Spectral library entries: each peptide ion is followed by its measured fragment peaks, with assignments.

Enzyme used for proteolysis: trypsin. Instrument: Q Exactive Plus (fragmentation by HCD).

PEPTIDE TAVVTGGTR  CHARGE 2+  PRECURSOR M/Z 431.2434
ion at 70.066, 682
ion at 72.081, 10000 (imm. V)
ion at 74.061, 2219 (a1)
ion at 80.610, 428
ion at 84.045, 616
ion at 86.097, 573
ion at 92.860, 1367
ion at 101.071, 1016
ion at 110.072, 9458
ion at 125.785, 436
ion at 130.086, 503
ion at 145.097, 6841 (a2)
ion at 160.198, 481
ion at 171.114, 527 (int AV)
ion at 171.149, 1088
ion at 173.092, 7466 (b2)
ion at 175.119, 4792 (y1)
ion at 185.098, 472
ion at 195.055, 580
ion at 263.098, 536
ion at 272.161, 1115 (b3)
ion at 344.172, 671
ion at 390.208, 660 (y4)
ion at 462.247, 590
ion at 491.257, 3967 (y5)
ion at 590.325, 3220 (y6)
ion at 689.396, 1735 (y7)
ion at 835.800, 590
Confidence in the match: secure